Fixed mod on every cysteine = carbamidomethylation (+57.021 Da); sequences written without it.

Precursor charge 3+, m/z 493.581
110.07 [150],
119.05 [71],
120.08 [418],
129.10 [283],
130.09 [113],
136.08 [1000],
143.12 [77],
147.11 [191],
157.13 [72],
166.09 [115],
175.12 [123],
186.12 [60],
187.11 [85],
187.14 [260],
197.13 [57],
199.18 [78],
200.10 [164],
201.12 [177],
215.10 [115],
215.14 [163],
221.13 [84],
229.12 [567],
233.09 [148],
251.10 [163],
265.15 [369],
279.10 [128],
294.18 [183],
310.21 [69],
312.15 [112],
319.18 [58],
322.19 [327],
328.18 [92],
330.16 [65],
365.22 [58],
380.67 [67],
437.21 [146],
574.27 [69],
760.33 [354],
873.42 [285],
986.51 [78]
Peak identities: 110.07 -> imm H; 120.08 -> imm F; 136.08 -> imm Y; 175.12 -> y1; 187.14 -> internal LT-CO; 197.13 -> internal LT-H2O; 201.12 -> internal DL-CO; 215.14 -> internal LT; 229.12 -> internal DL; 251.10 -> a2; 279.10 -> b2; 312.15 -> internal DLT-H2O; 322.19 -> y2; 330.16 -> internal DLT; 380.67 -> y6++; 437.21 -> y3; 574.27 -> y4; 760.33 -> y6; 873.42 -> y7; 986.51 -> y8
First choice: YDLTIIGEHDFR [99%]
Chemical formula: C67H99N17O21
Calculated monoisotopic mass: 1477.7201 Da
Intensity explained: 65%
Bonds covered: 8 of 11
From protein: Prephenate dehydratase domain-containing protein (PTTT1_LOCUS40506, A0A8J9SFD8)
Protein's organism: Phaeodactylum tricornutum
Observed mass: 1477.721 Da
Order not shown by the fragments: Y1-D2, L3-T4, G7-E8

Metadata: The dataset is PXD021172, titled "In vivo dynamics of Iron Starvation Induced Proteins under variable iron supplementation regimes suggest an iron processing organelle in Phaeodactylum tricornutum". Sample: Phaeodactylum tricornutum. Conditions of this sample: material: cells. Digestion enzyme: trypsin. MS used: Q Exactive Plus.